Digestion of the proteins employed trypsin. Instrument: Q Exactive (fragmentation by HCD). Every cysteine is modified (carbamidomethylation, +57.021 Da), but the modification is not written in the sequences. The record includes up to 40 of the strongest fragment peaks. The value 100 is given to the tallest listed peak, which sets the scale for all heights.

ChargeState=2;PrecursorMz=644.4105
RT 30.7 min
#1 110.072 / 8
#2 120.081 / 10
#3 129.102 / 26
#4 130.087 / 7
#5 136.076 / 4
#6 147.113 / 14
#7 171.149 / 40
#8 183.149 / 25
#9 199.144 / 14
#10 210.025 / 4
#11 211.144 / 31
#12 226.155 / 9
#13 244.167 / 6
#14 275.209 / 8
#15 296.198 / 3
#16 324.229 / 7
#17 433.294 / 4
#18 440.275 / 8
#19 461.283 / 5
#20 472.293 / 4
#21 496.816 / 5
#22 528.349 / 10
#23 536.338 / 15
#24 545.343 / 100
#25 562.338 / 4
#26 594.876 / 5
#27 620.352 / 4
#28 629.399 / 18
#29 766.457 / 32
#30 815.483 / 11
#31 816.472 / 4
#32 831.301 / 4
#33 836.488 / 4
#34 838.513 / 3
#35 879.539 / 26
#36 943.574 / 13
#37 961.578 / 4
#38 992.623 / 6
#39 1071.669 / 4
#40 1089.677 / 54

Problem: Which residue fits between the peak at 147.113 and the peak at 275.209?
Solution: A difference of 128.096 is observed; it matches lysine (K), residue mass 128.095.

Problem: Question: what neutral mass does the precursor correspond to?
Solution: 1286.806 Da, found by subtracting 1.00728 from the m/z and multiplying the difference by 2.

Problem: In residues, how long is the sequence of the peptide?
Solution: 12 residues.

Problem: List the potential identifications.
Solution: VVPIIHTGPVKK (confidence 0.99)

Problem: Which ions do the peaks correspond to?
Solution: 545.343 (y10++), 1089.677 (y10), 171.149 (a2), 766.457 (y7), 211.144 (int PI), 129.102 (y1-H2O), 879.539 (y8), 183.149 (int PI-CO), 629.399 (y6), 536.338 (y10-H2O++), 147.113 (y1), 199.144 (b2), 528.349 (y5), 275.209 (y2), 440.275 (y8++), 110.072 (Imm-H), 324.229 (int PII), 130.087 (y1-NH3), 992.623 (y9), 496.816 (y9++), 461.283 (int PIIH), 594.876 (y11++), 1071.669 (y10-H2O), 562.338 (int PIIHT), 296.198 (b3)

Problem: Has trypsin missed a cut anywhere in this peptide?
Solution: 1, C-terminal to K11.

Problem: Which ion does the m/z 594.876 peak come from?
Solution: m/z 594.876 is identified as y11++, representing the last 11 residues (VPIIHTGPVKK), charge 2+.

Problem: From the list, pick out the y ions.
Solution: y1, y2, y5, y6, y7, y8, y9, y10 and y11.